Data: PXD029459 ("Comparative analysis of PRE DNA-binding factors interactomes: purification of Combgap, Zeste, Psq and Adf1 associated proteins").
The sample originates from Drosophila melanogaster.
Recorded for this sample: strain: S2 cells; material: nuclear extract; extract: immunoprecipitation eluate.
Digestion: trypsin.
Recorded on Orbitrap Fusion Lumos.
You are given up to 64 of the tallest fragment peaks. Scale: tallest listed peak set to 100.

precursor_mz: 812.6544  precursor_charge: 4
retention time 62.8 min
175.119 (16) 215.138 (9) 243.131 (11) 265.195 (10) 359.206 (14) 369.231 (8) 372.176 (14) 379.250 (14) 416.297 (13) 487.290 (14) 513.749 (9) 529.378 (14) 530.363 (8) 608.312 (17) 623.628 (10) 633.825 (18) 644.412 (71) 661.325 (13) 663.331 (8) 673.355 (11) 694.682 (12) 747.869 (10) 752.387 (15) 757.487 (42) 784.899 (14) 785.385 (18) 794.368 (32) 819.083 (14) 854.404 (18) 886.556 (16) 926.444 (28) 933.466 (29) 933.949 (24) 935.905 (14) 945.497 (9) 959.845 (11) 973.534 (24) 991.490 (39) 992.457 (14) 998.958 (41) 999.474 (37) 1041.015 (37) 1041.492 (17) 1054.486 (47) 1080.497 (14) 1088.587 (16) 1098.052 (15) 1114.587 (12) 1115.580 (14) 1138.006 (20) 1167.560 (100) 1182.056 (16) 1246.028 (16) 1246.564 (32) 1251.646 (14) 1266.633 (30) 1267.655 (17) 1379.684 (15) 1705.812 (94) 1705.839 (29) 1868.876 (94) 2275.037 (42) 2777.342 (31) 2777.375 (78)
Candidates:
1. LEEVHADPYIVIYHDAMYDSEIDLIKR (confidence 0.99)
Modifications: none; Molecular formula: C147H223N35O46S; Theoretical neutral mass: 3246.5907 Da; Error: -0.7 ppm; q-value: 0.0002; Neutral mass: 3246.588 Da; Residues the ladder does not order: L1-E2, A6-D7, P8-Y9, D15-A16, S20-E21, I25-K26
Assignments:
175.12  y1
215.14  a2
243.13  b2
265.20  y4++
372.18  b3
379.25  y6++
416.30  y3
487.29  y8++
529.38  y4
608.31  b5
623.63  y15+++
633.83  b11++
644.41  y5
661.33  y16+++
757.49  y6
784.90  y13++
794.37  b7
926.44  y23+++
933.47  b16++
991.49  y16++
998.96  b17++
1041.02  y17++
1054.49  b9
1080.50  b18++
1088.59  y9
1138.01  b19++
1167.56  b10
1251.65  y10
1266.63  b11
1705.81  y14
1868.88  y15
2275.04  b19
2777.38  y23